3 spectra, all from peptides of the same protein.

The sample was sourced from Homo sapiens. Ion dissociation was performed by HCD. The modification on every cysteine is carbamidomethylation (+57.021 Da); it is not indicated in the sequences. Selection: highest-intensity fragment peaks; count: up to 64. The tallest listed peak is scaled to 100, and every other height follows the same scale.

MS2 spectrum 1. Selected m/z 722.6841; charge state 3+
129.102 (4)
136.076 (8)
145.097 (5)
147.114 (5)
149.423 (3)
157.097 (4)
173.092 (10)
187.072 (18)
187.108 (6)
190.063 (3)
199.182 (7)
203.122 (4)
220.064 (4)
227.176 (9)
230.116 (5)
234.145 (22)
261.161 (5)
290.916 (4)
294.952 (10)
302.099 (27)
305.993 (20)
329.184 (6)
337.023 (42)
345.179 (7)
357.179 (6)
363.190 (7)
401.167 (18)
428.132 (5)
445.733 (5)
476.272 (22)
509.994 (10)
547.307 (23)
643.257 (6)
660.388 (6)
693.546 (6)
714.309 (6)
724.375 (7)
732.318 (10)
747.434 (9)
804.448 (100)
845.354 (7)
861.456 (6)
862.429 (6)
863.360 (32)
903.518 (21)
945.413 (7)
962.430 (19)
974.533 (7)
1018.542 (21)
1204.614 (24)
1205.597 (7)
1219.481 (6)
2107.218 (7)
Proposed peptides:
- TAAQDSSAMVGEDVGSLALESK - 99%
Peaks accounted for: y1-H2O = 129.102, a2 = 145.097, y1 = 147.114, internal-VG = 157.097, b2 = 173.092, internal-GE = 187.072, y2 = 234.145, internal-GED = 302.099, internal-GSLA = 329.184, y3-H2O = 345.179, y3 = 363.190, internal-VGED = 401.167, y4 = 476.272, y5 = 547.307, y6 = 660.388, b8-H2O = 714.309, b8 = 732.318, y7 = 747.434, y8 = 804.448, b9-H2O = 845.354, b9 = 863.360, y9 = 903.518, b10-NH3 = 945.413, b10 = 962.430, y10 = 1018.542, y12 = 1204.614

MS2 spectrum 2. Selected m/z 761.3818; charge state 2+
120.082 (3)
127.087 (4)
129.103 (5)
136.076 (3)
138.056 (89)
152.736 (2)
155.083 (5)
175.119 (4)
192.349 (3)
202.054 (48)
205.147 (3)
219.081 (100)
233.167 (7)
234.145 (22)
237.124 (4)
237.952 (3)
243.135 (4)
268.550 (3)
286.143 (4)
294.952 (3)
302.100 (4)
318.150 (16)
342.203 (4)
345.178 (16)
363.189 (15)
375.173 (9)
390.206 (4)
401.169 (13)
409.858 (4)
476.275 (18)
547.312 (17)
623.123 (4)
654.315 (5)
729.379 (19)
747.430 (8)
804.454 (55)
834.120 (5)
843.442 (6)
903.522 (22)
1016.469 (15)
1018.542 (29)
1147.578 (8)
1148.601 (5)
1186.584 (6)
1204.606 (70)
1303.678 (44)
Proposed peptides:
- AM[+15.9949]VGEDVGSLALESK - 99%
Peaks accounted for: y1-H2O = 129.103, b2-CH4SO = 155.083, b2 = 219.081, y2 = 234.145, internal-LE = 243.135, internal-VGE = 286.143, internal-GED = 302.100, b3 = 318.150, y3-H2O = 345.178, y3 = 363.189, b4 = 375.173, internal-VGED = 401.169, y4 = 476.275, y5 = 547.312, b7-CH4SO = 654.315, parent-CH4SO^2 = 729.379, y7 = 747.430, y8 = 804.454, y9 = 903.522, y10 = 1018.542, y11 = 1147.578, y12-H2O = 1186.584, y12 = 1204.606, y13 = 1303.678

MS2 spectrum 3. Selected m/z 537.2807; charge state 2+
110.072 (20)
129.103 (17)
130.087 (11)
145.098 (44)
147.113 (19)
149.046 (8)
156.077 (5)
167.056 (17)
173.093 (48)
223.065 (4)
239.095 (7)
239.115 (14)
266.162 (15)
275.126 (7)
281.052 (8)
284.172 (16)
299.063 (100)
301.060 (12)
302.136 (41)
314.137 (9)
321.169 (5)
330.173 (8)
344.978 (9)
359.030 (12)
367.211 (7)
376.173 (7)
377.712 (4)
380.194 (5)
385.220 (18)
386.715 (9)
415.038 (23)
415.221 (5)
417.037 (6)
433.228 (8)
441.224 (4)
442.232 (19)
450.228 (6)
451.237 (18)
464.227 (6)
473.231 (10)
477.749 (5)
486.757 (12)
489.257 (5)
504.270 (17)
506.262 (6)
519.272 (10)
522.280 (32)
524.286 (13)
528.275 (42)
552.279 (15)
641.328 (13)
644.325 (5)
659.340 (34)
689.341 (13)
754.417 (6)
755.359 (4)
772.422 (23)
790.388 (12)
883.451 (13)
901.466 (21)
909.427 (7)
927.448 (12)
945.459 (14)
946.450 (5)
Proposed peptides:
- TAELHHTHK - 99%
Peaks accounted for: immonium H = 110.072, y1-H2O = 129.103, y1-NH3 = 130.087, a2 = 145.098, y1 = 147.113, b2 = 173.093, internal-HT = 239.115, y2-H2O = 266.162, internal-HH = 275.126, y2 = 284.172, b3 = 302.136, y5-H2O^2 = 321.169, y5^2 = 330.173, y3-H2O = 367.211, internal-HHT = 376.173, y6-H2O^2 = 377.712, internal-ELH = 380.194, y3 = 385.220, y6^2 = 386.715, b4 = 415.221, y7-H2O^2 = 442.232, y7^2 = 451.237, b8^2 = 464.227, y8-H2O^2 = 477.749, y8^2 = 486.757, internal-LHHT = 489.257, y4-H2O = 504.270, y4 = 522.280, a5 = 524.286, parent-H2O^2 = 528.275, b5 = 552.279, y5-H2O = 641.328, y5 = 659.340, b6 = 689.341, y6-H2O = 754.417, y6 = 772.422, b7 = 790.388, y7-H2O = 883.451, y7 = 901.466, b8 = 927.448

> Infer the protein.
Centrosomal protein of 72 kDa (CEP72, Q9P209).

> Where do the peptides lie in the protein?
TAAQDSSAMVGEDVGSLALESK (461-482), AMVGEDVGSLALESK (468-482), TAELHHTHK (503-511).

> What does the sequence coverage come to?
A total of 31 of 647 residues (5%).